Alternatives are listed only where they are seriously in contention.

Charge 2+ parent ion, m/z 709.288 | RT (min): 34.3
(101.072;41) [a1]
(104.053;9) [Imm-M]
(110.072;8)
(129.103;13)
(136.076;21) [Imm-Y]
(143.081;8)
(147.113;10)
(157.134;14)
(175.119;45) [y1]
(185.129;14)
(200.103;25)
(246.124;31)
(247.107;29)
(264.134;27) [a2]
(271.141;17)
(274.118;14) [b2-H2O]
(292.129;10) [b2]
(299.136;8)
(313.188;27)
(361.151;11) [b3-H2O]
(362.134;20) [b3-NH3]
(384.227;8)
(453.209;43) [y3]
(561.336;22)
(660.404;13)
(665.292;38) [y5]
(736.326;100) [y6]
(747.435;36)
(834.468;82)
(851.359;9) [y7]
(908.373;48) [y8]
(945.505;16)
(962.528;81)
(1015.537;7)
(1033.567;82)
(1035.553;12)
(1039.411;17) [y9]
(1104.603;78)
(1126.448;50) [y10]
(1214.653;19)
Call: QYSMGDAPDYDR
Confidence: almost certain, 99%
Alternative assignments: -
Mods: none
Molecular formula: C59H84N16O23S
Theoretical neutral mass: 1416.5616 Da
Matched intensity: 43%
Bond coverage: 8 of 11
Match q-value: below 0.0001
Order not shown by the fragments: Q1-Y2, P8-D9, Y10-D11

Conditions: The sample under study is from Ovis aries. Sample details: material: primary lymphatic muscle cells (cultured); medium: DMEM high glucose with 10% fetal bovine serum; pooling: cells pooled from three sheep by leg of origin. Cleaved with trypsin. The instrument in this experiment was Q Exactive.